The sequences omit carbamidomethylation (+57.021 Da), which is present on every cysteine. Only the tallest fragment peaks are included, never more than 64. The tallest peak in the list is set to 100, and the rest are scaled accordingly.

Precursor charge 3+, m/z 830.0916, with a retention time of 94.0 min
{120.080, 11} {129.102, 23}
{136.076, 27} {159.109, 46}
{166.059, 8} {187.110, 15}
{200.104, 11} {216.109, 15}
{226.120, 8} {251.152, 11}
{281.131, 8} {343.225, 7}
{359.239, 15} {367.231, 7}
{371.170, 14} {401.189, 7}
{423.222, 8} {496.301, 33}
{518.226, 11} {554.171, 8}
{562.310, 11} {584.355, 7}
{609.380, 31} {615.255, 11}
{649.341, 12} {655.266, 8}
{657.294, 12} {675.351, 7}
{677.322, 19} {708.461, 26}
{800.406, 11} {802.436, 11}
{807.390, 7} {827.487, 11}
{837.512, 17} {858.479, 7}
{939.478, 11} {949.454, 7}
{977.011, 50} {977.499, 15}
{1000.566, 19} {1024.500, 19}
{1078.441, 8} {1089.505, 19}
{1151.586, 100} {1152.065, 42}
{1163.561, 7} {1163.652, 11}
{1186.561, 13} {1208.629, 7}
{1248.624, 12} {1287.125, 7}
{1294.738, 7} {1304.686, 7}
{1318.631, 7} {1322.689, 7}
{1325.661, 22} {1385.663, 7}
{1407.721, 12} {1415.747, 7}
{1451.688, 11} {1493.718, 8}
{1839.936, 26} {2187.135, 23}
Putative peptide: SVDSFLYLREDYYEVLHALR (prob. 99%)
Bond coverage: 12 of 19 | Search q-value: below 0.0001 | Residues the ladder does not order: S1-V2, S4-F5, Y7-R9, E10-D11, A18-R20
Ions assigned: {"y3": 359.24, "y4": 496.30, "y5": 609.38, "y6": 708.46, "y7": 837.51, "y8": 1000.57, "y11": 1407.72, "y14": 1839.94, "y15^2": 977.01, "y17": 2187.14, "y18^2": 1151.59, "b2": 187.11, "b11": 1325.66, "b5-H2O": 518.23, "int. LH": 251.15, "F immonium": 120.08, "Y immonium": 136.08}

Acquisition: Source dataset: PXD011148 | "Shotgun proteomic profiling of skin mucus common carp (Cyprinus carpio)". The sample was prepared from Cyprinus carpio. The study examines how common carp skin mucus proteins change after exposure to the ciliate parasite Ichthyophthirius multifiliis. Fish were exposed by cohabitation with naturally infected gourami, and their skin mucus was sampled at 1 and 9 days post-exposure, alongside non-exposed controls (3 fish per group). Mucus solubilized in urea/thiourea/CHAPS lysis buffer, sonicated; 1D SDS-PAGE, silver staining, in-gel trypsin digestion; nano-LC on a 25 cm PepMap C18 column, TripleTOF 5600+ with IDA library runs and SWATH quantification. Recorded for this sample: material: skin mucus; treatment: Ichthyophthirius multifiliis exposure by cohabitation; time: 9 days post-exposure; group: exposed 9 days. Cleavage enzyme: trypsin. Data were collected on TripleTOF 5600.